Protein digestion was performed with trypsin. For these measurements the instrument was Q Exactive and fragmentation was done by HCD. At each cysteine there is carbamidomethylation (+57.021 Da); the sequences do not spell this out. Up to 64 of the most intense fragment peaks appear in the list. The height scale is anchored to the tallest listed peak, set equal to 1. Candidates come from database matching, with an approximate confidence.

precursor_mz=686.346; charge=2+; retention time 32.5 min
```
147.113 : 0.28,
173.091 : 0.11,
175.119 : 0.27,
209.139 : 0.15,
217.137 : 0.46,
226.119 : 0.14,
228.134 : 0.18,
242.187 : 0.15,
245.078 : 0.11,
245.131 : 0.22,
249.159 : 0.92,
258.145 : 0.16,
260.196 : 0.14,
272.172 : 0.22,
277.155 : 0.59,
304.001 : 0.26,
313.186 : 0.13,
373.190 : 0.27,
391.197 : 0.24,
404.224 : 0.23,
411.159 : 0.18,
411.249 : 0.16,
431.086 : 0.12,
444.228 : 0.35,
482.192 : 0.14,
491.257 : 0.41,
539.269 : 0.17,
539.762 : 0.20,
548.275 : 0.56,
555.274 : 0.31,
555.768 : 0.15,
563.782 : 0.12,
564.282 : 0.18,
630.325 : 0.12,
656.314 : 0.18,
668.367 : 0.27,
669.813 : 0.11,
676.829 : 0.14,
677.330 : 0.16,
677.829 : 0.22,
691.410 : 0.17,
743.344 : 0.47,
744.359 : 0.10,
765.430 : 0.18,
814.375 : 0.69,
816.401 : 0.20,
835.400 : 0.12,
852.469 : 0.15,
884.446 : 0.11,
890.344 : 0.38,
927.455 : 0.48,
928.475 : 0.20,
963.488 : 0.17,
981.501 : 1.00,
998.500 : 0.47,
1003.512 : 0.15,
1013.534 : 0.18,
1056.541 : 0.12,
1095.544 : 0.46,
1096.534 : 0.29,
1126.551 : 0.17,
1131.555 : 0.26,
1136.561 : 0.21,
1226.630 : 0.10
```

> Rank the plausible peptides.
YLNPTDHGVVEK, 85%

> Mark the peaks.
147.11 y1; 249.16 a2; 258.15 y2-H2O; 277.16 b2; 373.19 b3-H2O; 391.20 b3; 411.16 int(TDHG); 491.26 y9 2+; 539.27 y10-H2O 2+; 539.76 b10-H2O 2+; 548.28 y10 2+; 668.37 y6; 677.83 parent-NH3 2+; 884.45 y8; 963.49 y9-H2O; 981.50 y9; 1095.54 y10; 1096.53 b10
Looks chimeric with: MIQALASHDAGTR, 2+, precursor 685.85. Ions: 175.12 y1; 245.13 b2; 404.22 y4; 444.23 b4; 656.31 y6; 743.34 y7; 814.38 y8; 998.50 y10